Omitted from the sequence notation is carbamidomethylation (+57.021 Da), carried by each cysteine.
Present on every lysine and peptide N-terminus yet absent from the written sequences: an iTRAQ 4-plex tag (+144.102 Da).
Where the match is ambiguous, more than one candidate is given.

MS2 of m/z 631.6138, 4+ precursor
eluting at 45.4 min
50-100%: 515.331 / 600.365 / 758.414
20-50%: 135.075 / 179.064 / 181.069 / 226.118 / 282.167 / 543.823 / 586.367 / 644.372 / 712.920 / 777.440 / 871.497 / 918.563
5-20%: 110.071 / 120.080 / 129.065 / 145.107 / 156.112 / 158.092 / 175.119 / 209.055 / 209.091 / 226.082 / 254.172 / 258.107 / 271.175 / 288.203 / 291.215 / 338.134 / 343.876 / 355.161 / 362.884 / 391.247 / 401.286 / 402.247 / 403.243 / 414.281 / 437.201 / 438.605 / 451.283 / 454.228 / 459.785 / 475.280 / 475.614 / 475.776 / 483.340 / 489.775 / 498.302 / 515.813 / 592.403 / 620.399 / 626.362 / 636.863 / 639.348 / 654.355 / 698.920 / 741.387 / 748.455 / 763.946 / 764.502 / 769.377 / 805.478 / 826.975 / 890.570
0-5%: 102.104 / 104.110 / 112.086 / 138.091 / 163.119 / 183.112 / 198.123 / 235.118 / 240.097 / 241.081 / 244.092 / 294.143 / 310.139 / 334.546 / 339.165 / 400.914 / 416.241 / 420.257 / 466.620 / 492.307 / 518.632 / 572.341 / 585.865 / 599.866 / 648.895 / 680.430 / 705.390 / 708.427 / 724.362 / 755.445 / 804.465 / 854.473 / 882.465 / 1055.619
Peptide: HPIKHQGLPQEVLNENLLR, confident, 99%
PTMs: only the fixed ones
Theoretical neutral mass: 2522.4325 Da
Precursor mass error: -2.5 ppm
Matched intensity: 62%
Bonds covered: 17 of 18
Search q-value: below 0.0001
Protein match: Alpha-S1-casein (CSN1S1, P02662)
Position in protein: 19-37
Precursor neutral mass: 2522.426 Da
Residues the ladder does not order: P2-I3
Assignments: immonium H 110.071; immonium R-NH3 112.086; y1-NH3 158.092; y1 175.119; int. PQ-CO 198.123; int. NE-H2O 226.082; int. PQ 226.118; int. QE-H2O 240.097; int. NE 244.092; a1 254.172; int. QE 258.107; y2-NH3 271.175; b1 282.167; y2 288.203; b6^3 343.876; int. PQE 355.161; b7^3 362.884; y3 401.286; b5^2 451.283; int. PQEV 454.228; b10^3 475.614; int. PIK 483.340; b3 492.307; y4-NH3 498.302; y4 515.331; b11^3 518.632; b7^2 543.823; b8^2 600.365; int. PIKH 620.399; y5-H2O 626.362; y5 644.372; b9^2 648.895; y11-NH3^2 654.355; b10^2 712.920; y6-NH3 741.387; int. PIKHQ 748.455; y6 758.414; b4 764.502; b11^2 777.440; int. PIKHQG 805.478; b12^2 826.975; y7-NH3 854.473; y7 871.497

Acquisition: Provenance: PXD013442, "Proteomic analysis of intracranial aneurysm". Organism(s): Homo sapiens. The study examines the proteomic basis of intracranial aneurysm formation, rupture and subsequent cerebral vasospasm. Pooled brain vessel tissue and serum from three patient subgroups with intracranial aneurysm and a control group without cerebrovascular disorder were compared by iTRAQ labelling, with each run holding all four groups. Conditions of this sample: material: brain vessel tissue; groups in itraq mix: control and three intracranial aneurysm subgroups (pooled). The peptides come from proteins digested with trypsin. Spectra were acquired by HCD fragmentation; the instrument was LTQ Orbitrap.